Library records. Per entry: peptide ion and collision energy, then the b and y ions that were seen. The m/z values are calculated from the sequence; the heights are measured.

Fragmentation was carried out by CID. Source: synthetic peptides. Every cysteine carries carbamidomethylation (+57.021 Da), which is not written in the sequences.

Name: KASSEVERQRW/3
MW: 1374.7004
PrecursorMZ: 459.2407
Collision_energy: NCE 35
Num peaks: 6
323.18 30 y4²⁺
437.24 90 y6²⁺
545.28 30 y8²⁺
586.31 20 b10²⁺
588.79 450 y9²⁺
624.31 999 y10²⁺

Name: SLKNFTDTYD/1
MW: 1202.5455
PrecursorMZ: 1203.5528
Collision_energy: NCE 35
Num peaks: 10
443.26 40 b4
590.33 140 b5
614.23 20 y5
691.38 120 b6
761.30 40 y6
806.40 490 b7
875.34 70 y7
907.45 340 b8
1003.44 380 y8
1070.52 999 b9

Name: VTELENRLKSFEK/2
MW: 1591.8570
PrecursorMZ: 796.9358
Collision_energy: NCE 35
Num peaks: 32
276.16 68 y2
376.22 23 y6²⁺
421.72 45 b7²⁺
423.22 227 y3
443.25 45 b4
454.27 45 y7²⁺
478.26 45 b8²⁺
510.26 795 y4
511.29 182 y8²⁺
542.31 68 b9²⁺
572.29 68 b5
575.81 136 y9²⁺
585.83 136 b10²⁺
632.36 340 y10²⁺
638.35 250 y5
659.36 182 b11²⁺
686.34 114 b6
696.88 227 y11²⁺
723.88 500 b12²⁺
747.40 159 y12²⁺
751.43 295 y6
842.44 272 b7
907.54 114 y7
955.52 409 b8
1021.58 272 y8
1083.62 999 b9
1150.62 114 y9
1170.65 136 b10
1263.71 45 y10
1317.72 204 b11
1392.75 91 y11
1446.76 91 b12

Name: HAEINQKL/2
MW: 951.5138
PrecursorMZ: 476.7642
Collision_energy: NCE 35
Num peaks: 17
209.10 358 b2
226.12 38 b4²⁺
260.20 170 y2
283.14 19 b5²⁺
338.15 170 b3
347.17 19 b6²⁺
388.26 38 y3
408.23 358 y7²⁺
411.22 170 b7²⁺
451.23 264 b4
502.30 57 y4
565.27 358 b5
615.38 151 y5
693.33 999 b6
744.43 396 y6
815.46 283 y7
821.43 132 b7